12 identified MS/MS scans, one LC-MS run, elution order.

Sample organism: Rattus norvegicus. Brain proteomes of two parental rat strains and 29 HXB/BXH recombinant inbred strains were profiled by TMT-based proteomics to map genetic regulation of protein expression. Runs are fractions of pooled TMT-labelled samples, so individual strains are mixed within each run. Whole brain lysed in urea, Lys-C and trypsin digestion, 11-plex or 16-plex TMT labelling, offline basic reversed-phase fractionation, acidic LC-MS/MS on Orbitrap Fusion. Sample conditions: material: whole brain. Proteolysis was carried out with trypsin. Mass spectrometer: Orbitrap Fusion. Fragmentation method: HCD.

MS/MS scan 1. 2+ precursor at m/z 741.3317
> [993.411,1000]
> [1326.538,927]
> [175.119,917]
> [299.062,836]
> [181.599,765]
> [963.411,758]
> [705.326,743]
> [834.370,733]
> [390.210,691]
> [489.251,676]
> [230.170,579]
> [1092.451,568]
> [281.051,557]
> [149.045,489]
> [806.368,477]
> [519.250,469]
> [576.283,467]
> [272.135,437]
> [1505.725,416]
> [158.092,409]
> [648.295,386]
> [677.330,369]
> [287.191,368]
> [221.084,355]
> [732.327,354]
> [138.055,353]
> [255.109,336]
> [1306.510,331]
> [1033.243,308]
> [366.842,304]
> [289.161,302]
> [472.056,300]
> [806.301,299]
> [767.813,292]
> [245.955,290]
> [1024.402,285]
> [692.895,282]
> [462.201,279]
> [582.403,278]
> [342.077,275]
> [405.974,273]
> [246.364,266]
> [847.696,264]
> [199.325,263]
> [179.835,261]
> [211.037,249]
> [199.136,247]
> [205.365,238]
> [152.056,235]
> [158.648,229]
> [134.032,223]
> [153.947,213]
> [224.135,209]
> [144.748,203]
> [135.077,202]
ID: [TMT6plex]-GSDSEEEETNR
Probability correct: 99%
Intensity explained: 47%
Bonds covered: 9 of 10
Measured neutral mass: 1480.649 Da
Ion assignments: {"y1-NH3": 158.092, "y1": 175.119, "intact tag": 230.170, "y2-NH3": 272.135, "b1": 287.191, "y2": 289.161, "y3": 390.210, "b3": 489.251, "y4": 519.250, "b4": 576.283, "y5": 648.295, "a5": 677.330, "b5": 705.326, "parent-H2O++": 732.327, "a6": 806.368, "b6": 834.370, "b7": 963.411, "y8": 993.411, "b8": 1092.451}

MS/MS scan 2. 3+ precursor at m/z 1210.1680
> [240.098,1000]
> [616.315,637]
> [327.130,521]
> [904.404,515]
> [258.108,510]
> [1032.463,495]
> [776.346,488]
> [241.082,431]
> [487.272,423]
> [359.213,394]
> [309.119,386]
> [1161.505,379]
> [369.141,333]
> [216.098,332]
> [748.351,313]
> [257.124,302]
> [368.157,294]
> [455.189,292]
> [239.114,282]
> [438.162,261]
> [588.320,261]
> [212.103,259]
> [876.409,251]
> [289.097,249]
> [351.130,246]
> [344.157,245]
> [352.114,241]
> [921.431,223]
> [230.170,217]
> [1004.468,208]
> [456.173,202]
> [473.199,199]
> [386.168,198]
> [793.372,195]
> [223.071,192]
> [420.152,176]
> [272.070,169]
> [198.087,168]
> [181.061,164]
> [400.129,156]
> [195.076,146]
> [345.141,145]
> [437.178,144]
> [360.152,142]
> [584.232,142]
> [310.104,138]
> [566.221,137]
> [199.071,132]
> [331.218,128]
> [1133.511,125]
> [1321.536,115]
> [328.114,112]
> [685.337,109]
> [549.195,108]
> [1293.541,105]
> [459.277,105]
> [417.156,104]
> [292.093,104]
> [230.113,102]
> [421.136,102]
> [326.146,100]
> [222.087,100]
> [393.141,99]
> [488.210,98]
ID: [TMT6plex]-EQEC[Carbamidomethyl]QQEC[Carbamidomethyl]QQESQQESQQESQQEQQGSS
Probability correct: 90%
Intensity explained: 46%
Bonds covered: 8 of 27
Measured neutral mass: 3627.482 Da
Ion assignments: {"intact tag": 230.170, "internal-SQQ-H2O": 326.146, "internal-QES-H2O": 327.130, "a1": 331.218, "internal-SQQ": 344.157, "internal-QES": 345.141, "b1": 359.213, "y4-H2O": 360.152, "internal-QQE-H2O": 368.157, "internal-QQE": 386.168, "internal-C[Carbamidomethyl]QQ": 417.156, "a2": 459.277, "internal-QQES": 473.199, "b2": 487.272, "y5-H2O": 488.210, "a3": 588.320, "b3": 616.315, "a4": 748.351, "b4": 776.346, "a5": 876.409, "b5": 904.404, "a6": 1004.468, "b6": 1032.463, "a7": 1133.511, "b7": 1161.505, "a8": 1293.541, "b8": 1321.536}

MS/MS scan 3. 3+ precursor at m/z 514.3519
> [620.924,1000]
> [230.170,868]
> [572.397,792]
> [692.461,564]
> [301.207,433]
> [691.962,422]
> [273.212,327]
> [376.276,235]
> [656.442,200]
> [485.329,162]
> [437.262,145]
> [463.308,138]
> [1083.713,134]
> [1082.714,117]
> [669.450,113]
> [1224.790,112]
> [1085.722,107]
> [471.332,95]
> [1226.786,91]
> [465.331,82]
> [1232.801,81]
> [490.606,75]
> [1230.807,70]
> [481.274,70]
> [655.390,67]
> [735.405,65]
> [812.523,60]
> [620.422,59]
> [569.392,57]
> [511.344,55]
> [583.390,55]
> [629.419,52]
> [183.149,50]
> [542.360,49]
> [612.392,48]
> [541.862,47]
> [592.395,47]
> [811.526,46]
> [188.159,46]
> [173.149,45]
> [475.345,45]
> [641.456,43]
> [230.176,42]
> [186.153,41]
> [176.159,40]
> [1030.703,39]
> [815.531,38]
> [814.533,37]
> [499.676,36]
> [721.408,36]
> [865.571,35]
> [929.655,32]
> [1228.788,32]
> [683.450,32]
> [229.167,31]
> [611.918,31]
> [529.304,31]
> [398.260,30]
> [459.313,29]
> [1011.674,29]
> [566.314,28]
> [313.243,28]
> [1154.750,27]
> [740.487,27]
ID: [TMT6plex]-APLTK[TMT6plex]PVK[TMT6plex]
Probability correct: 99%
Intensity explained: 54%
Bonds covered: 7 of 7
Measured neutral mass: 1540.034 Da
Ion assignments: {"intact tag": 230.170, "a1": 273.212, "b1": 301.207, "y1": 376.276, "b2": 398.260, "internal-TK[TMT6plex]": 459.313, "y4++": 465.331, "y2": 475.345, "b5++": 485.329, "b3": 511.344, "y3": 572.397, "b7++": 583.390, "y7-H2O++": 611.918, "b4": 612.392, "y7++": 620.924, "internal-PLTK[TMT6plex]": 669.450, "internal-PLTK[TMT6plex]PV": 865.571, "y4": 929.655, "y5": 1030.703}

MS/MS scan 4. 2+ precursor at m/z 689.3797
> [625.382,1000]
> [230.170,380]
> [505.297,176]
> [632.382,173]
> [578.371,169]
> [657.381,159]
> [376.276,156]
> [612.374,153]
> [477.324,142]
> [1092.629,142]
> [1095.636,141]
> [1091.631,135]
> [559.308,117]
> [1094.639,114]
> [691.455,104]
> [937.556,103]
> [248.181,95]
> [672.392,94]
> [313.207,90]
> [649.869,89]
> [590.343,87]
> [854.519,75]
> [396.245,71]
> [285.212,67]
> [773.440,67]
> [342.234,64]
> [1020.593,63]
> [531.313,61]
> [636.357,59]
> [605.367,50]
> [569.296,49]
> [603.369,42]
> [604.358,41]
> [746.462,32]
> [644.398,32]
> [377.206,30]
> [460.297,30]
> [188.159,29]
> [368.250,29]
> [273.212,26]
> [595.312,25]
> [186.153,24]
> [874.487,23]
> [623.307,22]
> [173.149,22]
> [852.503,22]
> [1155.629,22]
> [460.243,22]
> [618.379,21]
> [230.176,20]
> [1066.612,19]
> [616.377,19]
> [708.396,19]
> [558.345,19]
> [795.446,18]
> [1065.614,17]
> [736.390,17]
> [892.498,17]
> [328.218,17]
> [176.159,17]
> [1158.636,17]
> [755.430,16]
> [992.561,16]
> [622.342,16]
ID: [TMT6plex]-M[Oxidation]M[Oxidation]YLTTK[TMT6plex]
Probability correct: 90%
Intensity explained: 27%
Bonds covered: 6 of 6
Measured neutral mass: 1376.745 Da
Ion assignments: {"intact tag": 230.170, "y1": 376.276, "b1": 377.206, "b2-CH4SO": 460.243, "y2-NH3": 460.297, "y2": 477.324, "y3": 578.371, "b3-CH4SO": 623.307, "parent-CH4SO++": 657.381, "y4": 691.455, "b4-CH4SO": 736.390, "y5": 854.519, "y6-CH4SO": 937.556}

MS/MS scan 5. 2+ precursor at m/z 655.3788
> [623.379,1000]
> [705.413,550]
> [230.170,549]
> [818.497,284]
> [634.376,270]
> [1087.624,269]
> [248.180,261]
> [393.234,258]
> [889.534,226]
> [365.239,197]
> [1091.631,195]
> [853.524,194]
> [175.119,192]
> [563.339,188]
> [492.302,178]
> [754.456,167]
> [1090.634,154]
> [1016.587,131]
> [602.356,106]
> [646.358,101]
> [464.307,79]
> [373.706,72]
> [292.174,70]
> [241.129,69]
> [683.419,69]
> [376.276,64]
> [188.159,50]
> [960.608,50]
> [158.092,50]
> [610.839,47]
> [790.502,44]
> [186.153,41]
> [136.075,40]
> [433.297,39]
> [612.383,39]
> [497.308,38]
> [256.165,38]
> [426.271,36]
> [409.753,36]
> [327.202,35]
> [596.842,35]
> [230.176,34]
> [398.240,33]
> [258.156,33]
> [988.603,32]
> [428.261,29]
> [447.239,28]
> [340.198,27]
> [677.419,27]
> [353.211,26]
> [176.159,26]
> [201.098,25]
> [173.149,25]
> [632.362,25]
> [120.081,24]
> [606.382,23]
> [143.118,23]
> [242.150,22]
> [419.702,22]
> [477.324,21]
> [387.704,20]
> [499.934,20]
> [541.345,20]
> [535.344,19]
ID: [TMT6plex]-YVAAALAVM[Oxidation]R
Probability correct: 99%
Intensity explained: 69%
Bonds covered: 9 of 9
Measured neutral mass: 1308.743 Da
Ion assignments: {"imm. Y": 136.075, "y1-NH3": 158.092, "y1": 175.119, "intact tag": 230.170, "internal-VAA": 242.150, "internal-AAL": 256.165, "y2-CH4SO": 258.156, "internal-AAAL": 327.202, "a1": 365.239, "b1": 393.234, "y4-CH4SO": 428.261, "a2": 464.307, "b2": 492.302, "a3": 535.344, "y5-CH4SO": 541.345, "b3": 563.339, "a4": 606.382, "y6-CH4SO": 612.383, "parent-CH4SO++": 623.379, "b4": 634.376, "a5": 677.419, "y7-CH4SO": 683.419, "b5": 705.413, "y8-CH4SO": 754.456, "a6": 790.502, "b6": 818.497, "y9-CH4SO": 853.524, "b7": 889.534, "a8": 960.608, "b8": 988.603}

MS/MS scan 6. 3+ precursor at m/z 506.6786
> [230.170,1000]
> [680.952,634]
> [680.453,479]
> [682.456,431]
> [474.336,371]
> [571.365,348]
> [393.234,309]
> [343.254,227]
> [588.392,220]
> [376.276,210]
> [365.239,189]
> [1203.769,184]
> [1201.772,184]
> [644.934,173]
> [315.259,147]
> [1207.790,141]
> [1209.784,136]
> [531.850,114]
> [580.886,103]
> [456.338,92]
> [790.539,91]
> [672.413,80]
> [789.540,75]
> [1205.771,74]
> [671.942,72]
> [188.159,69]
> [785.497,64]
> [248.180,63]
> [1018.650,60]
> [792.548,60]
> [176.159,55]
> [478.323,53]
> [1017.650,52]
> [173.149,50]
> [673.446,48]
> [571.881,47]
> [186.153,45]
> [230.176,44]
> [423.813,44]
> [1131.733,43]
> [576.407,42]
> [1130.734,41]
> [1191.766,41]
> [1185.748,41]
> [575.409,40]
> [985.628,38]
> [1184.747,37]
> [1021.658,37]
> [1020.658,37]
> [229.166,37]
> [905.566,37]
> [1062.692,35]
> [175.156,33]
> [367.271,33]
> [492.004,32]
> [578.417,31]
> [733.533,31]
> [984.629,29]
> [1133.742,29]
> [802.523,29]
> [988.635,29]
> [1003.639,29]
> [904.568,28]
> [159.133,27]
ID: [TMT6plex]-LLDTLK[TMT6plex]K[TMT6plex]
Probability correct: 99%
Intensity explained: 40%
Bonds covered: 6 of 6
Measured neutral mass: 1517.014 Da
Ion assignments: {"intact tag": 230.170, "a1": 315.259, "b1": 343.254, "y2++": 367.271, "y1": 376.276, "y3++": 423.813, "b2": 456.338, "y4++": 474.336, "y5++": 531.850, "b3": 571.365, "b6++": 571.881, "y6++": 588.392, "b4": 672.413, "y2": 733.533, "b5": 785.497, "y5": 1062.692}

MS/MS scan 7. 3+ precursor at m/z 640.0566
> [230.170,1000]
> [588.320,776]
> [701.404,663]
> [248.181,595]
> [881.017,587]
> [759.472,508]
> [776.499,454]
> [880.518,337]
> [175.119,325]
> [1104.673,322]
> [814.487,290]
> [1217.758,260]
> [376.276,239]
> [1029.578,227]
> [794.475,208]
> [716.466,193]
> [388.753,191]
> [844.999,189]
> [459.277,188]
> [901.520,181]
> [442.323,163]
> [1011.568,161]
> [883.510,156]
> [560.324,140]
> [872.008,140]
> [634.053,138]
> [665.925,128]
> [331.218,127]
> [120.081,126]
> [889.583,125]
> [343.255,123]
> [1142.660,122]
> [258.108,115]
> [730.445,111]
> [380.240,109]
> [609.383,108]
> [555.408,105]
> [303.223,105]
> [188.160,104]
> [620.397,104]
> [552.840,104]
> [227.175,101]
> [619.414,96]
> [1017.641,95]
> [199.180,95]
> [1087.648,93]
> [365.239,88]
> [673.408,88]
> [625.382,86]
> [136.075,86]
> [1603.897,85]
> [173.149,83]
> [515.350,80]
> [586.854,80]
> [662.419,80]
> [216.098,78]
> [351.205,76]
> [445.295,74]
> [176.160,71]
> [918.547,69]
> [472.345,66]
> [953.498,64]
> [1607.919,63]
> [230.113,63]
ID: [TMT6plex]-TQEILSQLPFK[TMT6plex]R
Probability correct: 99%
Intensity explained: 68%
Bonds covered: 9 of 11
Measured neutral mass: 1917.148 Da
Ion assignments: {"imm. F": 120.081, "y1": 175.119, "internal-IL-CO": 199.180, "internal-SQ": 216.098, "internal-IL": 227.175, "internal-QE-CO": 230.113, "intact tag": 230.170, "internal-QE": 258.108, "a1": 303.223, "b1": 331.218, "y4-NH3++": 380.240, "y4++": 388.753, "y5++": 445.295, "b2": 459.277, "y2-NH3": 515.350, "y7++": 552.840, "a3": 560.324, "b3": 588.320, "y8++": 609.383, "parent-H2O+++": 634.053, "y3-NH3": 662.419, "y9++": 665.925, "a4": 673.408, "b4": 701.404, "y10++": 730.445, "y4-NH3": 759.472, "y4": 776.499, "y11++": 794.475, "b5": 814.487, "b6-H2O": 883.510, "y5": 889.583, "b6": 901.520, "b7-H2O": 1011.568, "y6": 1017.641, "b7": 1029.578, "y7-NH3": 1087.648, "y7": 1104.673, "b8": 1142.660, "y8": 1217.758}

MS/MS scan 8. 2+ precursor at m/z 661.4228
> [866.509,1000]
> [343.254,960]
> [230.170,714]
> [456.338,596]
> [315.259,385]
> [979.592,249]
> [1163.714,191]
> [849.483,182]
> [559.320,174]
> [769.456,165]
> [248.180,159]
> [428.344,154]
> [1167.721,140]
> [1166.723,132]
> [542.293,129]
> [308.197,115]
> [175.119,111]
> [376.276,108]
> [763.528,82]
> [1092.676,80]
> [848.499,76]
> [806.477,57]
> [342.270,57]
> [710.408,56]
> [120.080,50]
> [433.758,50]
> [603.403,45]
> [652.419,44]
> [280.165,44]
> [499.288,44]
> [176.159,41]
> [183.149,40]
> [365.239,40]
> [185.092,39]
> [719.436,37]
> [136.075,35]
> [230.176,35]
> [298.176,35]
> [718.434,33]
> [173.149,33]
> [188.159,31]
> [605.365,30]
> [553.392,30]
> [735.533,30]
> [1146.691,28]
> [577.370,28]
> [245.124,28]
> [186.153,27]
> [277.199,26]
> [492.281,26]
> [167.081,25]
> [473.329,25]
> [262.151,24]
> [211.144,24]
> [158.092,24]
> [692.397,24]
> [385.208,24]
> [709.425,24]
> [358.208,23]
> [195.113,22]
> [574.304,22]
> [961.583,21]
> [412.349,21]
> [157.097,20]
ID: [TMT6plex]-LIPPIPSISR
Probability correct: 99%
Intensity explained: 78%
Bonds covered: 6 of 9
Measured neutral mass: 1320.831 Da
Ion assignments: {"internal-PS-CO": 157.097, "y1-NH3": 158.092, "internal-PS-H2O": 167.081, "y1": 175.119, "internal-IP-CO": 183.149, "internal-PS": 185.092, "internal-PP": 195.113, "internal-IP": 211.144, "intact tag": 230.170, "y2-NH3": 245.124, "y2": 262.151, "y5++": 280.165, "internal-IPS": 298.176, "internal-IPP": 308.197, "a1": 315.259, "b1": 343.254, "y3-NH3": 358.208, "internal-PSIS": 385.208, "a2": 428.344, "y8++": 433.758, "b2": 456.338, "internal-PPIPS": 492.281, "y5-NH3": 542.293, "b3": 553.392, "y5": 559.320, "internal-PPIPSI": 605.365, "parent-H2O++": 652.419, "a5": 735.533, "b5": 763.528, "y7": 769.456, "y8-H2O": 848.499, "y8-NH3": 849.483, "y8": 866.509, "y9-H2O": 961.583, "y9": 979.592}

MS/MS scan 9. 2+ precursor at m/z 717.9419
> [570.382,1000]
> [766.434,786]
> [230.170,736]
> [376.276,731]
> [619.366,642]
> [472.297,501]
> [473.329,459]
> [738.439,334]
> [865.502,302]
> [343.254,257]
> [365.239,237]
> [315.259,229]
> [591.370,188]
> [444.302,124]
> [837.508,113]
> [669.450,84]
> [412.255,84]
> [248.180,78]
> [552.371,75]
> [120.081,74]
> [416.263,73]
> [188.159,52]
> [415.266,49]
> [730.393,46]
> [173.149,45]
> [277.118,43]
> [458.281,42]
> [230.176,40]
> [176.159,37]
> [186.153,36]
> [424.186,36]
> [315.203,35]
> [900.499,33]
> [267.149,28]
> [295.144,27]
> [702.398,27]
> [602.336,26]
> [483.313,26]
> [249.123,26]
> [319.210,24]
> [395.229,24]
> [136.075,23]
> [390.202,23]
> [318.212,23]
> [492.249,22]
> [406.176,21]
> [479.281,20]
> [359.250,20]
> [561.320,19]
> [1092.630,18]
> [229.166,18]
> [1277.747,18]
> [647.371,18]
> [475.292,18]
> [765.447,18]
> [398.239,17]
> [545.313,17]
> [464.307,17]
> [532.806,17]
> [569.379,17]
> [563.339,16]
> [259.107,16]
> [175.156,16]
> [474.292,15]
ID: [TMT6plex]-LEFFVPPK[TMT6plex]
Probability correct: 99%
Intensity explained: 83%
Bonds covered: 7 of 7
Measured neutral mass: 1433.869 Da
Ion assignments: {"imm. F": 120.081, "intact tag": 230.170, "internal-EF-CO": 249.123, "internal-EF-H2O": 259.107, "internal-FF-CO": 267.149, "internal-EF": 277.118, "internal-FF": 295.144, "a1": 315.259, "b1": 343.254, "y1-NH3": 359.250, "y1": 376.276, "internal-EFF-H2O": 406.176, "internal-EFF": 424.186, "a2": 444.302, "b2": 472.297, "y2": 473.329, "y3-H2O": 552.371, "y3": 570.382, "a3": 591.370, "b3": 619.366, "y4": 669.450, "a4": 738.439, "b4": 766.434, "a5": 837.508, "b5": 865.502, "y7": 1092.630}

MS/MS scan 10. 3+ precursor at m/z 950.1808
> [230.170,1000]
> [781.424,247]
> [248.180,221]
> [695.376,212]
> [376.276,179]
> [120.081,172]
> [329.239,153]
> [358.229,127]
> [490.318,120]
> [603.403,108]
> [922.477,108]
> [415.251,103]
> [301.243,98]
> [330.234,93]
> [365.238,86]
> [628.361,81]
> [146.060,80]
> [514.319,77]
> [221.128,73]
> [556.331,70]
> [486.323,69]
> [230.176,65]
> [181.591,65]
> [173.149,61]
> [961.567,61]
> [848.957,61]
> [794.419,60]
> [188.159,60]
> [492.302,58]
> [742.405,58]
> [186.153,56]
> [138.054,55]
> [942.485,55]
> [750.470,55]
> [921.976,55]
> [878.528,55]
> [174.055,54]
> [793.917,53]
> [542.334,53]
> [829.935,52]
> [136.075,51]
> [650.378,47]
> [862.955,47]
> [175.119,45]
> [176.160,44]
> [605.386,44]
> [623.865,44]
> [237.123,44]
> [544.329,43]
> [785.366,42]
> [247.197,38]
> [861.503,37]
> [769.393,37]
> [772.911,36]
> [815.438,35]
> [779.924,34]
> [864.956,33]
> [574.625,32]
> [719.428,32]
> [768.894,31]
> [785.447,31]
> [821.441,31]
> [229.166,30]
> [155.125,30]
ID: [TMT6plex]-QGVNNAEK[TMT6plex]FDYVM[Oxidation]QFLNK[TMT6plex]
Probability correct: 99%
Intensity explained: 52%
Bonds covered: 14 of 17
Measured neutral mass: 2847.521 Da
Ion assignments: {"imm. F": 120.081, "imm. Y": 136.075, "intact tag": 230.170, "a1": 330.234, "b1": 358.229, "y1": 376.276, "b2": 415.251, "a3": 486.323, "y2": 490.318, "b3": 514.319, "y3": 603.403, "b4": 628.361, "b8++": 650.378, "b5": 742.405, "y4": 750.470, "b10-NH3++": 772.911, "b10++": 781.424, "y5-NH3": 861.503, "b11++": 862.955, "y5": 878.528, "b7": 942.485, "y6-CH4SO": 961.567}

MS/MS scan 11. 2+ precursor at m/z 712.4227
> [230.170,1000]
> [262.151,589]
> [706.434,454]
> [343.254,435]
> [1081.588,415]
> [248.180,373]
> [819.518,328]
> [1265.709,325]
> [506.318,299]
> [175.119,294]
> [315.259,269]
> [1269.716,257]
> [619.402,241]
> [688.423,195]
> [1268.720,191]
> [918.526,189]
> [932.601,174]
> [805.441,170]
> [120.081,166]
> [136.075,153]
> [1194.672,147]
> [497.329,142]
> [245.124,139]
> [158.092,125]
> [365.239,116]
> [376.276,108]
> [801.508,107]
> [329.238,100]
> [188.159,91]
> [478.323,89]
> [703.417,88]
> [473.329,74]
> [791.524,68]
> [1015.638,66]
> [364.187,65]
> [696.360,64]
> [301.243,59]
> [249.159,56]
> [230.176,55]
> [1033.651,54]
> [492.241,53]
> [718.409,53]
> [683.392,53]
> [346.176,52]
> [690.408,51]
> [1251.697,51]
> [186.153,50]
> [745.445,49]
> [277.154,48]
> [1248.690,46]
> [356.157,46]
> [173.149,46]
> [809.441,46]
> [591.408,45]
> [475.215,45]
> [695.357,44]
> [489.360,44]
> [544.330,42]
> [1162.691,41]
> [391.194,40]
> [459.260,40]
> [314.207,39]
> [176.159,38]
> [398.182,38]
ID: [TMT6plex]-LYLSLLTESR
Probability correct: 99%
Intensity explained: 69%
Bonds covered: 9 of 9
Measured neutral mass: 1422.831 Da
Ion assignments: {"imm. Y": 136.075, "y1-NH3": 158.092, "y1": 175.119, "intact tag": 230.170, "y2-NH3": 245.124, "internal-YL-CO": 249.159, "y2": 262.151, "internal-YL": 277.154, "internal-LSL": 314.207, "a1": 315.259, "b1": 343.254, "internal-YLS-H2O": 346.176, "internal-YLS": 364.187, "y3": 391.194, "y4-NH3": 475.215, "a2": 478.323, "y4": 492.241, "b2": 506.318, "a3": 591.408, "b3": 619.402, "b4-H2O": 688.423, "parent-H2O++": 703.417, "b4": 706.434, "y6": 718.409, "a5": 791.524, "b5-H2O": 801.508, "y7": 805.441, "b5": 819.518, "y8": 918.526, "b6": 932.601, "b7-H2O": 1015.638, "b7": 1033.651, "y9": 1081.588, "b8": 1162.691}

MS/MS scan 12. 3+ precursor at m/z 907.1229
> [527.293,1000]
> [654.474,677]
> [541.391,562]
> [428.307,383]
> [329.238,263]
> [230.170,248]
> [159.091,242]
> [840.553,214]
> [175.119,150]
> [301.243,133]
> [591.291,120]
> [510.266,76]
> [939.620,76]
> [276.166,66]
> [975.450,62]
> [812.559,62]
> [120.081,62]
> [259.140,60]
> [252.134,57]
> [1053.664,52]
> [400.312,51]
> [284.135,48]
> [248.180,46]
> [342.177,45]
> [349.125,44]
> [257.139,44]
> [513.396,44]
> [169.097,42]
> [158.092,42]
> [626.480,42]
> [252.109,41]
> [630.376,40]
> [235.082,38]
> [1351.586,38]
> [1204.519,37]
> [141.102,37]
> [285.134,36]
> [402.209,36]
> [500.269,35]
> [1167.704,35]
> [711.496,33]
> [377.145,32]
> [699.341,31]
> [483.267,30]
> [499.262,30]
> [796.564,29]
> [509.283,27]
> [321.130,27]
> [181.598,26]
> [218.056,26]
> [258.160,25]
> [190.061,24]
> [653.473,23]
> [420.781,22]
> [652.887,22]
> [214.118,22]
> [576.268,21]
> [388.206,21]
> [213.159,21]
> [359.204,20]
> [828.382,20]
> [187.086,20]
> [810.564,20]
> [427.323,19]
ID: [TMT6plex]-VVLLWVNNHFNDFEGDPAM[Oxidation]TR
Probability correct: 99%
Intensity explained: 85%
Bonds covered: 12 of 20
Measured neutral mass: 2718.347 Da
Ion assignments: {"imm. F": 120.081, "internal-PA-CO": 141.102, "y1-NH3": 158.092, "imm. W": 159.091, "internal-PA": 169.097, "y1": 175.119, "internal-VL": 213.159, "internal-VN": 214.118, "intact tag": 230.170, "internal-NH": 252.109, "internal-HF-CO": 257.139, "y2-NH3": 259.140, "y2": 276.166, "internal-HF": 285.134, "a1": 301.243, "b1": 329.238, "y3-CH4SO": 359.204, "internal-FND": 377.145, "a2": 400.312, "b2": 428.307, "a3": 513.396, "y5-CH4SO": 527.293, "b3": 541.391, "y5": 591.291, "a4": 626.480, "b9++": 652.887, "b4": 654.474, "y7-CH4SO": 699.341, "a5": 812.559, "y8-CH4SO": 828.382, "b5": 840.553, "b6": 939.620, "y9-CH4SO": 975.450, "b7": 1053.664, "b8": 1167.704, "y11-CH4SO": 1204.519, "y12-CH4SO": 1351.586}